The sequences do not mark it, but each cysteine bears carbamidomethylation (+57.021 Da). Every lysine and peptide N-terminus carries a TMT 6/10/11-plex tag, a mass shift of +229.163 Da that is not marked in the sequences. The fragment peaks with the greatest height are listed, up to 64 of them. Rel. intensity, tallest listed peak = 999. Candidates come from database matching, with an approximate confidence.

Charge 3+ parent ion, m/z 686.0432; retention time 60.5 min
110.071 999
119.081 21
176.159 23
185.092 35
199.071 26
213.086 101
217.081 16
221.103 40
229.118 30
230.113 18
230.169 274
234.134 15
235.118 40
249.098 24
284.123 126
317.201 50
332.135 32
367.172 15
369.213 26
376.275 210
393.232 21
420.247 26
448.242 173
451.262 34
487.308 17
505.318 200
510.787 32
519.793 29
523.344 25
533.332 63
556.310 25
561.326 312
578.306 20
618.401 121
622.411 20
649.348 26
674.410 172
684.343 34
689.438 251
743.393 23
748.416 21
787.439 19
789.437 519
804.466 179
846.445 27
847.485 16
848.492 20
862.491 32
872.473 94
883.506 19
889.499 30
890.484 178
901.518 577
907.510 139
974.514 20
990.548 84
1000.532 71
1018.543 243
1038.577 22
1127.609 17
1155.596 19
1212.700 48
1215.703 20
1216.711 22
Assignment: SMILDTQHPDALEK (very high, 99%)
Mods: only the fixed ones; Formula: C84[13C]8H152N20[15N]2O28S; Calculated mass: 2055.1076 Da; Precursor mass error: +0.1 ppm; Explained intensity: 89%; Bonds covered: 13 of 13; Source protein: Titin (sls, Q9I7U4); Position in protein: 2186-2199; Species: Drosophila melanogaster; Neutral mass: 2055.108 Da; Order not shown by the fragments: none
Fragment matches: 110.071 (imm. H), 185.092 (int(PD-CO)), 199.071 (int(DT-H2O)), 213.086 (int(PD)), 217.081 (int(DT)), 229.118 (int(LD)), 230.113 (int(TQ)), 230.169 (tag ion), 235.118 (int(HP)), 284.123 (int(PDA)), 317.201 (b1), 367.172 (int(TQH)), 376.275 (y1), 420.247 (a2), 448.242 (b2), 451.262 (y6²⁺), 487.308 (y2-H2O), 505.318 (y2), 510.787 (y7-H2O²⁺), 519.793 (y7²⁺), 533.332 (a3), 561.326 (b3), 578.306 (b8²⁺), 618.401 (y3), 674.410 (b4), 684.343 (b10²⁺), 689.438 (y4), 787.439 (y5-NH3), 789.437 (b5), 804.466 (y5), 862.491 (a6), 872.473 (b6-H2O), 883.506 (y6-H2O), 890.484 (b6), 901.518 (y6), 990.548 (a7), 1000.532 (b7-H2O), 1018.543 (b7), 1038.577 (y7), 1127.609 (a8), 1155.596 (b8)

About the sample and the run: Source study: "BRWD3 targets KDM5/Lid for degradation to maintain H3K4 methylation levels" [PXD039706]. The sample was prepared from Drosophila melanogaster. The sample: material: embryos; time: 18-24 h after egg laying; extract: anti-HA immunoprecipitation; mixed conditions: BRWD3-HA IP and Oregon-R control IP, 3 replicates each. Enzymatic digestion was performed using trypsin. Which instrument and fragmentation? Orbitrap Fusion and HCD.